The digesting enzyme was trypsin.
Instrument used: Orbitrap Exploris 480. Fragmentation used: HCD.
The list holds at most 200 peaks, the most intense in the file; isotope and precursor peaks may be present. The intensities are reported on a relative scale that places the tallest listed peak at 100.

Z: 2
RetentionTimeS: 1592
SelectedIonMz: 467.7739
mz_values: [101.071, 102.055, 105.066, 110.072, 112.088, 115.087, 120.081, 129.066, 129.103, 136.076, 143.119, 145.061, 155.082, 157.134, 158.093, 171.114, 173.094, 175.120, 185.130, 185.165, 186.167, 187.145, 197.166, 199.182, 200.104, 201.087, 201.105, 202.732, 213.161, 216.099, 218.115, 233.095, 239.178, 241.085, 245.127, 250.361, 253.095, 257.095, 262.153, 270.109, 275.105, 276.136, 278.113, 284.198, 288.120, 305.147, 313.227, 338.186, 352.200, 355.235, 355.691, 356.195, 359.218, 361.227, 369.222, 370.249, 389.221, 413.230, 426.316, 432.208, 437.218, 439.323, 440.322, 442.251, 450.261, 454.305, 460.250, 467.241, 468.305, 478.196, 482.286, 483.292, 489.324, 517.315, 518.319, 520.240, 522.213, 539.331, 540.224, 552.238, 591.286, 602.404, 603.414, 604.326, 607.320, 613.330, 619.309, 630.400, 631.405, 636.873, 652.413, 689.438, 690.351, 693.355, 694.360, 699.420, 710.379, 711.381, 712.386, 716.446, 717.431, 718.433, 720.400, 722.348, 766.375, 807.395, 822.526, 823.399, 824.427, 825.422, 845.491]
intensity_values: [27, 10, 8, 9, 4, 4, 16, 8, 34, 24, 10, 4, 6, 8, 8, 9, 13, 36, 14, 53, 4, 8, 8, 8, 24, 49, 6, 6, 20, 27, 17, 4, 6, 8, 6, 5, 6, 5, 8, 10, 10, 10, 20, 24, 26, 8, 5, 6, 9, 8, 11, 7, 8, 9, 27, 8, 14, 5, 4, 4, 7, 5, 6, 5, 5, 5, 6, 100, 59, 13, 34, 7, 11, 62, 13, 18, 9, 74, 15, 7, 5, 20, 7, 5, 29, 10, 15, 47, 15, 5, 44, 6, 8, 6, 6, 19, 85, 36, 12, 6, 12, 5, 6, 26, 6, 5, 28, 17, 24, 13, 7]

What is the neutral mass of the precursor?
By the relation M = (m/z − 1.00728) × 2, M is 933.533 Da.

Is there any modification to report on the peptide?
Negative.

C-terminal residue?
A, alanine.

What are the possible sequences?
KIAGFLSQA (confident)

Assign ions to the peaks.
mz,ion
101.071,Imm-Q
120.081,Imm-F
200.104,y2-H2O
201.087,y2-NH3
201.105,y2-H2O+i
218.115,y2
288.120,y3-NH3
305.147,y3
313.227,b3
359.218,b7²⁺
370.249,b4
489.324,a5
517.315,b5
518.319,b5+i
602.404,a6
630.400,b6
631.405,b6+i
689.438,a7
693.355,y7
699.420,b7-H2O
717.431,b7
718.433,b7+i
845.491,b8